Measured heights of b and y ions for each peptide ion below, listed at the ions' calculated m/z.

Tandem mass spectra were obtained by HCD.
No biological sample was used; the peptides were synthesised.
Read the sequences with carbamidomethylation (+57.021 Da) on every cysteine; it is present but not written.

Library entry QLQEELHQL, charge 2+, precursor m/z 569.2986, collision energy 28
1009.531 130 "y8"; 896.447 870 "y7"; 768.389 1000 "y6"; 639.346 620 "y5"; 628.294 40 "b5";
510.303 450 "y4"; 505.269 90 "y8^2"; 503.751 290 "b8^2"; 448.727 160 "y7^2"; 397.219 820 "y3";
370.208 130 "b3"; 260.160 300 "y2"; 242.150 780 "b2"; 132.102 460 "y1"

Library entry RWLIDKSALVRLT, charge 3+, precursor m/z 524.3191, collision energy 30
1002.594 61 "y9"; 887.567 30 "y8"; 812.478 303 "b6"; 759.472 1000 "y7"; 684.383 939 "b5";
672.440 788 "y6"; 669.904 30 "b11^2"; 601.403 758 "y5"; 569.356 606 "b4"; 501.801 61 "y9^2";
488.319 606 "y4"; 485.777 242 "b8^2"; 456.272 424 "b3"; 450.259 455 "b7^2"; 444.287 212 "y8^2";
389.251 121 "y3"; 380.240 30 "y7^2"; 343.188 30 "b2"; 301.205 61 "y5^2"; 120.066 61 "y1"

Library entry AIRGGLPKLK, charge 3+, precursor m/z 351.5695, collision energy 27
793.504 20 "b8"; 568.357 630 "b6"; 491.332 240 "y9^2"; 485.345 1000 "y4"; 455.272 970 "b5";
453.798 50 "b9^2"; 434.790 140 "y8^2"; 397.256 10 "b8^2"; 388.292 210 "y3"; 341.230 40 "b3";
333.208 30 "b7^2"; 284.682 10 "b6^2"; 260.197 280 "y2"; 243.176 690 "y4^2"; 228.140 60 "b5^2";
185.128 10 "b2"; 147.113 100 "y1"

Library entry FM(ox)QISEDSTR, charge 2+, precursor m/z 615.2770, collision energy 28
1082.478 30 "y9"; 935.443 1000 "y8"; 807.384 470 "y7"; 694.300 930 "y6"; 623.286 20 "b5";
607.268 150 "y5"; 541.743 170 "y9^2"; 536.254 110 "b4"; 478.226 110 "y4"; 468.225 30 "y8^2";
423.170 300 "b3"; 363.199 140 "y3"; 295.111 450 "b2"; 276.167 20 "y2"; 175.119 60 "y1"

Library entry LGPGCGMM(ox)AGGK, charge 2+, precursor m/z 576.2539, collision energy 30
1038.417 50 "y11"; 981.395 50 "y10"; 884.342 160 "y9"; 827.321 90 "y8"; 667.290 140 "y7";
610.269 20 "y6"; 519.712 360 "y11^2"; 491.201 1000 "y10^2"; 485.218 10 "b5"; 479.228 30 "y5";
442.675 10 "y9^2"; 414.164 30 "y8^2"; 332.193 40 "y4"; 261.156 40 "y3"; 204.134 40 "y2";
171.113 30 "b2"; 147.113 30 "y1"

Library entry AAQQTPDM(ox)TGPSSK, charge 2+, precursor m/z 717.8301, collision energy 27
1164.520 170 "y11"; 1036.462 380 "y10"; 1017.431 10 "b10"; 960.409 10 "b9"; 935.414 1000 "y9";
838.361 30 "y8"; 723.334 50 "y7"; 682.312 20 "y13^2"; 646.793 110 "y12^2"; 582.764 40 "y11^2";
576.299 70 "y6"; 518.734 30 "y10^2"; 500.246 290 "b5"; 475.251 80 "y5"; 468.211 100 "y9^2";
418.230 70 "y4"; 399.199 120 "b4"; 271.140 180 "b3"; 234.145 50 "y2"; 147.113 20 "y1";
143.081 90 "b2"

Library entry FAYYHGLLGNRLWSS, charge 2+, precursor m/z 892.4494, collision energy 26
1405.738 40 "b12"; 1402.723 90 "y12"; 1292.653 20 "b11"; 1239.659 450 "y11"; 1136.552 20 "b10";
1102.600 1000 "y10"; 1045.579 190 "y9"; 1022.509 30 "b9"; 965.488 240 "b8"; 932.495 420 "y8";
852.404 260 "b7"; 839.928 250 "b14^2"; 819.411 660 "y7"; 818.915 130 "y14^2"; 796.412 460 "b13^2";
783.397 360 "y13^2"; 762.389 80 "y6"; 739.320 210 "b6"; 703.372 270 "b12^2"; 701.865 280 "y12^2";
682.298 400 "b5"; 648.346 70 "y5"; 646.830 140 "b11^2"; 620.333 690 "y11^2"; 545.239 60 "b4";
382.176 460 "b3"; 379.161 50 "y3"; 219.113 160 "b2"; 193.082 20 "y2"

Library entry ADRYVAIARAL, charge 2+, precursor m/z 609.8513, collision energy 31
876.530 220 "y8"; 860.462 90 "b8"; 789.425 150 "b7"; 713.467 190 "y7"; 676.341 130 "b6";
614.398 230 "y6"; 605.304 40 "b5"; 544.304 60 "b10^2"; 543.361 70 "y5"; 516.819 1000 "y9^2";
508.785 320 "b9^2"; 506.236 20 "b4"; 430.277 90 "y4"; 359.240 30 "y3"; 343.172 150 "b3";
203.139 60 "y2"; 187.071 50 "b2"; 132.102 40 "y1"